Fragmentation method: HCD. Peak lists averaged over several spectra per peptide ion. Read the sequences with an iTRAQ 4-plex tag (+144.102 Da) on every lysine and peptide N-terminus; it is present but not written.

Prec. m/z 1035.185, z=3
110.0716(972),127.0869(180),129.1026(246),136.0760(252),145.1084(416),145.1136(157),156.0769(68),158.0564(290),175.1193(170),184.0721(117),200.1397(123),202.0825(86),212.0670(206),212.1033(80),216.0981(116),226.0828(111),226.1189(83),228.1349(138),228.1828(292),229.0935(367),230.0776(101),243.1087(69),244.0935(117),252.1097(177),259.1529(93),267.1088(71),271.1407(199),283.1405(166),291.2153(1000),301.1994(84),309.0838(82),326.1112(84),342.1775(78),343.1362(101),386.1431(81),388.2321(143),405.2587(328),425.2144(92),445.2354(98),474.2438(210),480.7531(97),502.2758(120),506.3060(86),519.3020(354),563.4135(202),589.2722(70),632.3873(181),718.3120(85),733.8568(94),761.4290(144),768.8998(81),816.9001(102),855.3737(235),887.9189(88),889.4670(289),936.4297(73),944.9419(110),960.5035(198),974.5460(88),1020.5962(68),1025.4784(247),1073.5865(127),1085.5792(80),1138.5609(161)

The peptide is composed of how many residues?
Residues: 23.

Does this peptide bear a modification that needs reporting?
No, none.

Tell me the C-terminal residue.
Lysine (K).

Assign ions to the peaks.
291.2153 -> y1, 405.2587 -> y2, 519.3020 -> y3, 632.3873 -> y4, 761.4290 -> y5, 974.5460 -> y7, 259.1529 -> b1, 889.4670 -> b5, 445.2354 -> b5^2+, 960.5035 -> b6, 480.7531 -> b6^2+, 1073.5865 -> b7, 733.8568 -> b10^2+, 887.9189 -> b13^2+, 944.9419 -> b14^2+, 388.2321 -> y2-NH3, 502.2758 -> y3-NH3, 1085.5792 -> y8-NH3, 936.4297 -> b14-NH3^2+, 474.2438 -> a3, 200.1397 -> int(NI-CO), 216.0981 -> int(EN-CO), 226.0828 -> int(EN-H2O), 228.1349 -> int(NI), 229.0935 -> int(NN), 243.1087 -> int(QN), 244.0935 -> int(EN), 252.1097 -> int(HN), 342.1775 -> int(NNI), 110.0716 -> imm(H), 136.0760 -> imm(Y), 145.1084 -> whole tag

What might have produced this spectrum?
NENKDAIYDDGHNNIQNVEINNK
Reliability: confident, 99%
Other possibilities: -

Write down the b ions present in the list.
b1, b5, b6, b7, b10, b13 and b14.

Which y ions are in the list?
y1, y2, y3, y4, y5 and y7.

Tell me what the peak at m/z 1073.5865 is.
You are looking at b7 at m/z 1073.5865, which corresponds to the first 7 residues (NENKDAI), charge 1+.